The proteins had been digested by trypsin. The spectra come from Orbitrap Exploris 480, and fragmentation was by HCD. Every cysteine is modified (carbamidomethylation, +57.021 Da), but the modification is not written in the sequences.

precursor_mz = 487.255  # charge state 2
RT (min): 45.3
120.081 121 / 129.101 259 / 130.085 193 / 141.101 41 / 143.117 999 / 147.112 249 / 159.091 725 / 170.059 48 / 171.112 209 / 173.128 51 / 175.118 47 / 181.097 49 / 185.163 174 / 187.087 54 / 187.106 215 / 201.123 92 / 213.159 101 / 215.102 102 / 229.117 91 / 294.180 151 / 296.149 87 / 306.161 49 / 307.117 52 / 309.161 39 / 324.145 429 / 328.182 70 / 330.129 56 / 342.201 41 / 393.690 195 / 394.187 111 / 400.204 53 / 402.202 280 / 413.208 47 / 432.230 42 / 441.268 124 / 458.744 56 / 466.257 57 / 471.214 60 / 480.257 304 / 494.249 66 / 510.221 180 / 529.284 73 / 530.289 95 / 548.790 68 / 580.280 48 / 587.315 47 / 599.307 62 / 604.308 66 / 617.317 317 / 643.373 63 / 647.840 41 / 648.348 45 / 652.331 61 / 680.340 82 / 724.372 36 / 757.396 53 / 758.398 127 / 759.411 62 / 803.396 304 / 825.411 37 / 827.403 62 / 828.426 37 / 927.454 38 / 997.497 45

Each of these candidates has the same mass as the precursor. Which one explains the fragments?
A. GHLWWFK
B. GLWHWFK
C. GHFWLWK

The answer is B.

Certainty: confident
Fragment matches: imm(F) 120.081, y1-H2O+ 129.101, y1-NH3+ 130.085, a2+ 143.117, y1+ 147.112, imm(W) 159.091, b2+ 171.112, y2+ 294.180, internal WH-CO 296.149, y4++ 309.161, internal WH 324.145, y5-NH3++ 393.690, y5++ 402.202, y6++ 458.744, a4+ 466.257, internal HWF 471.214, y3+ 480.257, b4+ 494.249, internal WHW 510.221, y4-H2O+ 599.307, y4+ 617.317, y5+ 803.396, b6+ 827.403